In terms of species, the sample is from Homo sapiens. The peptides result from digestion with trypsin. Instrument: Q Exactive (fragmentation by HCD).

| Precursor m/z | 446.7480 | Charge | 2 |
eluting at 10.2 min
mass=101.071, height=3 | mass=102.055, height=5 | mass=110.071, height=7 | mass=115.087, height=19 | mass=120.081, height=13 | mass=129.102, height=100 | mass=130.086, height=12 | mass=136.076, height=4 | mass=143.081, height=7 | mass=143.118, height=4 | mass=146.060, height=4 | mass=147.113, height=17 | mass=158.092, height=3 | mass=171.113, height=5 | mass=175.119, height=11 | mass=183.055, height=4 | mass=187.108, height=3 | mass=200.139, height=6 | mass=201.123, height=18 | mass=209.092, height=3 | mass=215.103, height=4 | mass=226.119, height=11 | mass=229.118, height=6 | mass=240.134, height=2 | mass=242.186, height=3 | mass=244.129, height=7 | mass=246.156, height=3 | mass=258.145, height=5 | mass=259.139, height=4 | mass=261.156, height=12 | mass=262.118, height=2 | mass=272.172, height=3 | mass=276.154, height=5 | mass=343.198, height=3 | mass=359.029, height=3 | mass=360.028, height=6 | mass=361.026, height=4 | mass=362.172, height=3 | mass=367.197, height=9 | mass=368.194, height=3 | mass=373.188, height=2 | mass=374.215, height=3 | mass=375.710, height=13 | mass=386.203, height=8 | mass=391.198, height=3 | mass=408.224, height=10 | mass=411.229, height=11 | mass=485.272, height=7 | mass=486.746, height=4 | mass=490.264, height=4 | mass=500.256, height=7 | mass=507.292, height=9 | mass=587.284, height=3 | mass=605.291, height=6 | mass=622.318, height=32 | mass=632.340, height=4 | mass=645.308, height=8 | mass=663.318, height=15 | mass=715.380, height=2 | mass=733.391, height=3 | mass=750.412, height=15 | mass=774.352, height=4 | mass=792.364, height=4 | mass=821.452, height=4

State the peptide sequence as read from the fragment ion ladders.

Since the precursor at m/z 446.7480 has charge 2+, its neutral mass is 891.481 Da.

y-ion ladder, read starting at the C-terminus, from H2O plus a proton (19.018):
y1 147.113: +128.095 = K
y2 261.156: +114.043 = N
y3 408.224: +147.068 = F
y4 507.292: +99.068 = V
y5 622.318: +115.026 = D
y6 750.412: +128.094 = K
y7 821.452: +71.040 = A
From the final y ion to the whole peptide (MH+): 71.04 = A

b ladder, starting at 1.007 for a proton, read from the N-terminus:
b2 143.081: +142.074 = tentatively A + A
b4 386.203: +243.122 = a gap that may be D + K, or R + S (this step gives no order)
b5 485.272: +99.069 = V
b6 632.340: +147.068 = F
Gap from the last b ion to MH+ - H2O: 242.14 = a gap that may be E + L/I, or K + N (this step gives no order)

We match the spectrum to AAKDVFNK, calculated mass 891.481 Da.

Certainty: high, 99%
Marked peaks:
ion	m/z
y1-H2O+	129.10
y5+	622.32
a2+	115.09
y1+	147.11
y6+	750.41
immonium F	120.08
y6++	375.71
y2+	261.16
y1-NH3+	130.09
y7++	411.23
y3+	408.22
y6-NH3++	367.20
y4+	507.29
b4+	386.20
y2-NH3+	244.13
b2+	143.08
b5+	485.27
internal-AK	200.14
y5-NH3+	605.29
y7+	821.45
b6+	632.34
y4-NH3+	490.26
internal-DV	215.10
y6-NH3+	733.39
internal-DVF	362.17
internal-KDV	343.20
y3-NH3+	391.20
internal-DV-CO	187.11
b4-H2O+	368.19
internal-FN	262.12